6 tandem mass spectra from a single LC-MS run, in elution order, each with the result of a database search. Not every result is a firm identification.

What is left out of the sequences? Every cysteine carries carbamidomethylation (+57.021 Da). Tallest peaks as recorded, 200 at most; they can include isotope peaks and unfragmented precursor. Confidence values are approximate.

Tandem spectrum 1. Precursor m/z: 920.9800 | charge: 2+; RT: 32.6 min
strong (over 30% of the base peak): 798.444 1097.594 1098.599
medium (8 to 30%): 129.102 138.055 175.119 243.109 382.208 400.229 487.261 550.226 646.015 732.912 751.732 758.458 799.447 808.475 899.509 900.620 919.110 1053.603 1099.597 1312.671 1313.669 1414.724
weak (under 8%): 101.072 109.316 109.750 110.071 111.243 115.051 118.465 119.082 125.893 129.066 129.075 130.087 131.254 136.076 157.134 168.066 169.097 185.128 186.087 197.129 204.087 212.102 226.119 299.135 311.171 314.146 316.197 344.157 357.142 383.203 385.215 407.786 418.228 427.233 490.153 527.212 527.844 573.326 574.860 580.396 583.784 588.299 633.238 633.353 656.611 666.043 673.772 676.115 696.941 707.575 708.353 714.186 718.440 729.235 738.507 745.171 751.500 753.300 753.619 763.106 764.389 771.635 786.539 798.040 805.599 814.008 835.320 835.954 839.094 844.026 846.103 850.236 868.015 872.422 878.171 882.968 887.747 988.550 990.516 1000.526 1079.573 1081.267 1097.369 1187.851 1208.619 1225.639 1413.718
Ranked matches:
  LAGGQTSQPTTPLTSPQR via the M+1 peak (very likely, 90%)
Source protein: Ubiquitin conjugation factor E4 B (UBE4B, O95155)
Protein's organism: Homo sapiens
Precursor neutral mass: 1839.945 Da (M+1 peak)
Stretches of unproven order: L1-A2, G3-Q5, P12-L13, P16-Q17
Peak identities: y10 (1097.59); y10 13C (1098.60); y7 (798.44); y7 13C (799.45); y12 (1312.67); y3 (400.23); y1 (175.12); y10 13C2 (1099.60); y12 13C (1313.67); y4 (487.26); int GGQ (243.11); y8 (899.51); y13 13C (1414.72); int GGQT (344.16); b2 (185.13); int AGG (186.09); y11 (1225.64); int AGGQ (314.15); y13 (1413.72); y11-NH3 (1208.62); y9 (1000.53); y10-H2O (1079.57); y5 (588.30); b5 (427.23); y3-NH3 (383.20); imm. Q (101.07); a2 (157.13)

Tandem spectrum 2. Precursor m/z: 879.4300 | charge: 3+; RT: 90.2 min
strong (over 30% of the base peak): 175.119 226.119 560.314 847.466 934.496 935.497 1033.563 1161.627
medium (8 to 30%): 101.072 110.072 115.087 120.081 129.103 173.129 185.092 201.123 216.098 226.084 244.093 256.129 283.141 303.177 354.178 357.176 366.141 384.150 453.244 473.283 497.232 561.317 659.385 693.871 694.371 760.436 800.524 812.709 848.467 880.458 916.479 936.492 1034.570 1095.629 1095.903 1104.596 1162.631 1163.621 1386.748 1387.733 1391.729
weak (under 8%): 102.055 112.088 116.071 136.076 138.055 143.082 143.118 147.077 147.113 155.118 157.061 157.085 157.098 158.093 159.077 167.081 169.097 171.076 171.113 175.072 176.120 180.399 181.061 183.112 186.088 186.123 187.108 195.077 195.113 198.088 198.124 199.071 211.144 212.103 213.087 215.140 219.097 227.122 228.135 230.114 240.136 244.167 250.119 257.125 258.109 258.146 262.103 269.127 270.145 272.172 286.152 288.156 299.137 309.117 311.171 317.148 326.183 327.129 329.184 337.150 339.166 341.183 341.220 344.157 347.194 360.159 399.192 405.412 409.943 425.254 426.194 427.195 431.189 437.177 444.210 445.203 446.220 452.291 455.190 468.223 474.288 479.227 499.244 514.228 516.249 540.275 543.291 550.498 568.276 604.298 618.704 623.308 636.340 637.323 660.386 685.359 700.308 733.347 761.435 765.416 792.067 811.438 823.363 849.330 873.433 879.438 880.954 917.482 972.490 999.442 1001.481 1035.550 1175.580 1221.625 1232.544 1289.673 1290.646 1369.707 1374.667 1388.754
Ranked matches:
  SSSLSAAN[+0.9840]TSQTNPQGAVSSTVSGLQR (toss-up, 40%)
  SSSLSAANTSQTN[+0.9840]PQGAVSSTVSGLQR (long shot, 30%)
  SSSLSAANTSQ[+0.9840]TNPQGAVSSTVSGLQR (long shot, 20%)
Source protein: Rho guanine nucleotide exchange factor 6 (ARHGEF6, Q15052)
Protein's organism: Homo sapiens
Precursor neutral mass: 2635.268 Da
Peak identities for the first candidate: y9 (934.50); y5 (560.31); y9 13C (935.50); y10 (1033.56); int PQ (226.12); y12 (1161.63); y8 (847.47); y1 (175.12); b3-H2O (244.09); y12 13C (1162.63); int PQGA (354.18); y7 (760.44); int PQG (283.14); int AA-CO (115.09); y10 13C (1034.57); y4 (473.28); y8 13C (848.47); y5 13C (561.32); y14(2+) 13C (694.37); y14 (1386.75); y6 (659.39); int SQ (216.10); imm. Q (101.07); b4-H2O (357.18); y9 13C2 (936.49); y11 (1104.60); y14(2+) (693.87); int SL-CO (173.13); int PQGAV (453.24); int SL (201.12); y2 (303.18); y9-H2O (916.48); prec-H2O(3+) (873.43); b2 (175.07); b3 (262.10); y7 13C (761.44); int AV (171.11); y2-NH3 (286.15); int SSL-H2O (270.15); int NP (212.10); int PQGAVS (540.28); int AV-CO (143.12); y13 (1289.67); int SA (159.08); int SL-H2O (183.11); int TSQ-H2O (299.14); y6 13C (660.39); y9-H2O 13C (917.48); int SQ-H2O (198.09); b5-H2O (444.21); b2-H2O (157.06); y1-NH3 (158.09); int QTN (344.16); y13-H2O(2+) (636.34); a2 (147.08); int VS-H2O (169.10); int VS (187.11); y14-NH3(2+) (685.36); imm. R-NH3 (112.09); int QT (230.11); y4 13C (474.29); int SQTN (431.19); b7 (604.30); int AVS (258.15); b13-H2O (1232.54); y14-NH3 (1369.71); int AAN[+0.9840] (258.11); int GAV (228.14); int QGA (257.13); int QG (186.09); int PQ-CO (198.12); int AA (143.08); int TSQ (317.15); int SSL (288.16); y5-NH3 (543.29); y1 13C (176.12); int AVS-H2O (240.14); int PQ 13C (227.12)

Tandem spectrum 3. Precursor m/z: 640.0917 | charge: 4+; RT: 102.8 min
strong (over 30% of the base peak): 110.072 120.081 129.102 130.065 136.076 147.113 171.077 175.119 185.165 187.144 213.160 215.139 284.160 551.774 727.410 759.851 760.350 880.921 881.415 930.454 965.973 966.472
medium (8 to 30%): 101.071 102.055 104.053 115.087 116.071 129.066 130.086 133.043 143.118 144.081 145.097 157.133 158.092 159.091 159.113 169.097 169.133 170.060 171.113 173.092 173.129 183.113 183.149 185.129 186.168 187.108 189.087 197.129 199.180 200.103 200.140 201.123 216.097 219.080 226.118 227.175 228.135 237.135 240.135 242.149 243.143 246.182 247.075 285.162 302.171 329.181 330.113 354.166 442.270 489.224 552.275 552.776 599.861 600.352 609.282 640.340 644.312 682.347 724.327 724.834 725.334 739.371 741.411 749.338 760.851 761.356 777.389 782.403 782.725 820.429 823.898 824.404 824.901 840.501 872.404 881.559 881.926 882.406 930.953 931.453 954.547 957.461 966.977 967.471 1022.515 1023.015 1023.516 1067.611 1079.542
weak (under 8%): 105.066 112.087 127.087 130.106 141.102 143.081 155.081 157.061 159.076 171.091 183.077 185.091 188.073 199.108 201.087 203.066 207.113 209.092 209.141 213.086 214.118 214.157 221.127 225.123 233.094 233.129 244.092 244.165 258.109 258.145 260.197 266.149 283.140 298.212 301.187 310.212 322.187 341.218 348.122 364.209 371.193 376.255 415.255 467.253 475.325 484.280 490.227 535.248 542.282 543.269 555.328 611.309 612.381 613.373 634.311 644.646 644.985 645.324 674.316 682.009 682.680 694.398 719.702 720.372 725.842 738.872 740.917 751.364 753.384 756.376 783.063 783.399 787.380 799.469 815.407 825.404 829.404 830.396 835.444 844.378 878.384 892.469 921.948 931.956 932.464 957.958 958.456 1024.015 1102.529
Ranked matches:
  VLSTLLAVNKATEDQLSERPCGR (near certain, 99%)
Source protein: Rho guanine nucleotide exchange factor 6 (ARHGEF6, Q15052)
Protein's organism: Homo sapiens
Precursor neutral mass: 2556.338 Da
Stretches of unproven order: V1-L2, T12-E13, Q15-R19, P20-G22
Peak identities: a2 (185.17); y13(2+) (759.85); y17(2+) (965.97); y17(2+) 13C (966.47); y15(2+) 13C (881.42); int LST-H2O (284.16); y15(2+) (880.92); y9(2+) (551.77); y1 (175.12); y13(2+) 13C (760.35); b2 (213.16); y16(2+) (930.45); imm. Q (101.07); y12(2+) (724.33); y17(2+) 13C2 (966.98); y16(2+) 13C (930.95); y18(2+) (1022.52); y12(2+) 13C (724.83); y13(2+) 13C2 (760.85); y18(2+) 13C (1023.02); imm. E (102.06); y9(2+) 13C (552.28); y14(2+) 13C (824.40); int LST (302.17); y16(2+) 13C2 (931.45); y17(3+) (644.31); y18(2+) 13C2 (1023.52); y4 (489.22); y21(3+) (782.40); y10(2+) (609.28); y17(2+) 13C3 (967.47); int LST-H2O 13C (285.16); y14(2+) (823.90); imm. C(cam) (133.04); y18(3+) 13C (682.35); y8-NH3 (957.46); int QLS (329.18); y13(2+) 13C3 (761.36); y12(2+) 13C2 (725.33); y14(2+) 13C2 (824.90); a2 13C (186.17); y1-NH3 (158.09); y15-NH3(2+) (872.40); y9(2+) 13C2 (552.78); y18(3+) (682.01); y18(2+) 13C3 (1024.02); y3-NH3(2+) (188.07); y17(3+) 13C3 (645.32); y14(2+) 13C3 (825.40); int KAT (301.19); y17(3+) 13C2 (644.99); y7-NH3 (844.38); y8-NH3 13C (958.46); int LSTL (415.26); y16(2+) 13C3 (931.96); y4 13C (490.23); int LLA (298.21); imm. R-NH3 (112.09); y12(2+) 13C3 (725.84); y18(3+) 13C2 (682.68); y19(3+) (719.70); y17(3+) 13C (644.65); y16-NH3(2+) (921.95); y20(3+) (753.38)

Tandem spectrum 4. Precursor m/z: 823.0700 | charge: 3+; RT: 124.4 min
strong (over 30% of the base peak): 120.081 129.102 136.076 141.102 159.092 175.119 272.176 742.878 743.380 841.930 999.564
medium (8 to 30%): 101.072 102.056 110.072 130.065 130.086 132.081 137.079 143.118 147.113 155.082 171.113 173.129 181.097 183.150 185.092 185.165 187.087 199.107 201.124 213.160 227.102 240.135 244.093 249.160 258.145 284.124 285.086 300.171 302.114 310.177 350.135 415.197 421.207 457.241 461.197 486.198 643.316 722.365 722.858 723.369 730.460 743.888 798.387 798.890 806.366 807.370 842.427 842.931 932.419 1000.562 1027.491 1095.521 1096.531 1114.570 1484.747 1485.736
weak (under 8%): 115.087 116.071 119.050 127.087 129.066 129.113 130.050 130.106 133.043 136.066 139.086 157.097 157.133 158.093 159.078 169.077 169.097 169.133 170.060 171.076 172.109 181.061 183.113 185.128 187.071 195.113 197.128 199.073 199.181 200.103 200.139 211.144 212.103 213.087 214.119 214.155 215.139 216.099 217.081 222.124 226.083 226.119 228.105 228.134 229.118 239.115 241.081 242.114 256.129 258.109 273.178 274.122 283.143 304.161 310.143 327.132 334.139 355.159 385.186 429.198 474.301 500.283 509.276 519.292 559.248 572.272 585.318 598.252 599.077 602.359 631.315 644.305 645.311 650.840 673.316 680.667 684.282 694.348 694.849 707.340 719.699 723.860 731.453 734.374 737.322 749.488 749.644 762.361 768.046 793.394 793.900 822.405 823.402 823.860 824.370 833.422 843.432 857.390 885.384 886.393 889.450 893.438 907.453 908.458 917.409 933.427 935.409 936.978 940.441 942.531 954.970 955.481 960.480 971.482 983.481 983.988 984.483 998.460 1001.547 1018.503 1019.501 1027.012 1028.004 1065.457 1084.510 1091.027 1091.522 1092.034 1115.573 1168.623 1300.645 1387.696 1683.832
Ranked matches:
  LWDSGPEPTPSWDGPDKQSLVR (near certain, 99%)
Source protein: E3 ubiquitin-protein ligase RNF31 (RNF31, Q96EP0)
Protein's organism: Homo sapiens
Precursor neutral mass: 2466.188 Da
Stretches of unproven order: L1-W2, P6-E7, P15-D16, S19-V21
Peak identities: y13(2+) (742.88); y13(2+) 13C (743.38); y9 (999.56); y1 (175.12); a2 (272.18); imm. W (159.09); y15(2+) (841.93); y15(2+) 13C (842.43); imm. E (102.06); y9 13C (1000.56); y6 (730.46); b2 (300.17); int PSWD (486.20); imm. Q (101.07); y13 (1484.75); y13(2+) 13C2 (743.89); y10 (1114.57); y15(2+) 13C2 (842.93); b3 (415.20); int GPE (284.12); a2 13C (273.18); y8 (942.53); y10 13C (1115.57); y18(2+) 13C2 (984.48); y18(2+) (983.48); y14(2+) (793.39); y9(2+) (500.28); y11 (1300.65); y12 (1387.70); y12(2+) (694.35); y20(2+) (1084.51); y13-NH3(2+) (734.37); y15-NH3(2+) (833.42); y18(2+) 13C (983.99); y17(2+) (954.97); y4 (474.30); y14(2+) 13C (793.90); y5 (602.36); imm. R (129.11); y19(2+) (1027.01); y11(2+) (650.84); y1-NH3 (158.09); int SGP (242.11); y12(2+) 13C (694.85); y15(2+) 13C3 (843.43); y19-NH3(2+) (1018.50); b5 (559.25)

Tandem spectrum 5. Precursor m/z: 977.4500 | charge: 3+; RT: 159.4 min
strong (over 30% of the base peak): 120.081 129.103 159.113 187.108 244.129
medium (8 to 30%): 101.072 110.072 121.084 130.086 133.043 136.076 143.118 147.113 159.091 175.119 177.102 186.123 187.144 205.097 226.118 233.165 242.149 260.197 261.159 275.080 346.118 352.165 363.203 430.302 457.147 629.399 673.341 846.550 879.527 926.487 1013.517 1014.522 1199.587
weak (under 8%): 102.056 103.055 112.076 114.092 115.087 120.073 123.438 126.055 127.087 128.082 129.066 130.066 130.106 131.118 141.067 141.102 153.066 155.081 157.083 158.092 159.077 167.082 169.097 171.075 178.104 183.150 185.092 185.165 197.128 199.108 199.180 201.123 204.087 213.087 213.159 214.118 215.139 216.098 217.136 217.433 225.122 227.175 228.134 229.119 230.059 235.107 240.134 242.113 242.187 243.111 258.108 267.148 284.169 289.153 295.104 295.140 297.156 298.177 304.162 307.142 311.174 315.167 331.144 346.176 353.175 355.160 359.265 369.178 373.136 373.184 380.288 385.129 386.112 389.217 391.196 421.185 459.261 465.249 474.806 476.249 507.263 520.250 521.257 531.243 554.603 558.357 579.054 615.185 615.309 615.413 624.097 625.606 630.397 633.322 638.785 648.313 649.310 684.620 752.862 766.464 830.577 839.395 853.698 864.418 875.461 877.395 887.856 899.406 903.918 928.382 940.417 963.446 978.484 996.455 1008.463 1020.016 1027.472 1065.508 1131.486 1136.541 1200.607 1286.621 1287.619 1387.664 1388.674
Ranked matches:
  SVGFFLQCNAESDSTSWSCHAQAVLK via the M+1 peak (very likely, 90%)
Source protein: Ubiquitin carboxyl-terminal hydrolase 7 (USP7, Q93009)
Protein's organism: Homo sapiens
Precursor neutral mass: 2929.328 Da (M+1 peak)
Stretches of unproven order: S1-V2, F5-S14
Peak identities: imm. F (120.08); a2 (159.11); y1-H2O (129.10); b3 (244.13); b2 (187.11); imm. H (110.07); y1 (147.11); int GFF (352.17); imm. Q (101.07); int GF-CO (177.10); y2 (260.20); int FL-CO (233.17); a4 (363.20); y1-NH3 (130.09); int GF (205.10); int LQ (242.15); int CN (275.08); y9 (1013.52); int FL (261.16); imm. F 13C (121.08); int CNA (346.12); b3-H2O (226.12); imm. W (159.09); y10 (1199.59); y6 (629.40); y8 (926.49); y9 13C (1014.52); imm. C(cam) (133.04); y4 (430.30); b4 (391.20); b4-H2O (373.18); y11 13C (1287.62); y5 (558.36); y2-H2O (242.19); y11 (1286.62); b2-H2O (169.10); y3 (359.27); y20-NH3(2+) (1131.49); int VL-CO (185.17); y9(2+) (507.26); y12 13C (1388.67); int FLQ (389.22); y12 (1387.66); y7 (766.46); b5-H2O (520.25); imm. E (102.06); int GFFL (465.25); y6 13C (630.40); int VL (213.16); y1-H2O 13C (130.11); int SCH (385.13); int GF-CO 13C (178.10); b5-H2O 13C (521.26)

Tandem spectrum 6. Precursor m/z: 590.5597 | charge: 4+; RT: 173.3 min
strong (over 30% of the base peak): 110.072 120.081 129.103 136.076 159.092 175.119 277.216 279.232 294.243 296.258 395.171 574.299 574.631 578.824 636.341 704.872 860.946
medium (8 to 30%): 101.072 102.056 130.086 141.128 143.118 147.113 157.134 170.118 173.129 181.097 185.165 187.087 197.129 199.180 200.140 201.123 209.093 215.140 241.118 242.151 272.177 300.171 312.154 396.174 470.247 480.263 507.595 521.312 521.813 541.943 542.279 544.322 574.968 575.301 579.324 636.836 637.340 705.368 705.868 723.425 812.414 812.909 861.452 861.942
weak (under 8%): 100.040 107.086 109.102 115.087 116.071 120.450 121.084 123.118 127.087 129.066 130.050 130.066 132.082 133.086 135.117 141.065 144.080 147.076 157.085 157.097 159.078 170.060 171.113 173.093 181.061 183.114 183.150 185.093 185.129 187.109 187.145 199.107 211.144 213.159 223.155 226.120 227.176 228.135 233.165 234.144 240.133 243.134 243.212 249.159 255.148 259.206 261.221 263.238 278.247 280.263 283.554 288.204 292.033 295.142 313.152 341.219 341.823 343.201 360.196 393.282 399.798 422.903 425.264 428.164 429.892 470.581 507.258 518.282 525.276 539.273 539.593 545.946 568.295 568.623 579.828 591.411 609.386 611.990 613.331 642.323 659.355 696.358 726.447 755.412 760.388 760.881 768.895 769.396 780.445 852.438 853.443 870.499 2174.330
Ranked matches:
  EPWLLPSQHN[+0.9840]DIIRDALGQR (near certain, 99%)
Source protein: Neutral alpha-glucosidase AB (GANAB, Q14697)
Protein's organism: Homo sapiens
Precursor neutral mass: 2358.210 Da
Stretches of unproven order: E1-L4, I12-R14, A16-L17, G18-Q19
Peak identities: b3-H2O (395.17); imm. W (159.09); y11(2+) (636.34); y15(3+) (574.30); y15(3+) 13C (574.63); imm. H (110.07); y1 (175.12); y10(2+) (578.82); y12(2+) (704.87); y15(2+) (860.95); b2-H2O (209.09); y15(2+) 13C (861.45); y9(2+) (521.31); y10(2+) 13C (579.32); y5 (544.32); y12(2+) 13C (705.37); y14(3+) (541.94); b3-H2O 13C (396.17); imm. Q (101.07); a1 (102.06); y9(2+) 13C (521.81); y12(2+) 13C2 (705.87); y14(2+) (812.41); y12(3+) (470.25); y15(3+) 13C2 (574.97); y14(3+) 13C (542.28); y15(3+) 13C3 (575.30); int ALG (242.15); y12(3+) 13C (470.58); a2 (199.11); y15-NH3(2+) (852.44); y13(2+) 13C (769.40); int PSQ (313.15); y12-NH3(2+) (696.36); y16(3+) (611.99); y13(2+) (768.90); y13-NH3(2+) (760.39); y6-NH3 (642.32); y6 (659.36); y3 (360.20); y10(2+) 13C2 (579.83); int PSQ-H2O (295.14)

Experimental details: This sample is of Homo sapiens origin. Cytoplasmic protein fraction of PBMCs, tryptic digestion, shotgun LC-MS/MS on a Q Exactive. Protease for the digest: trypsin. Fragmentation = HCD.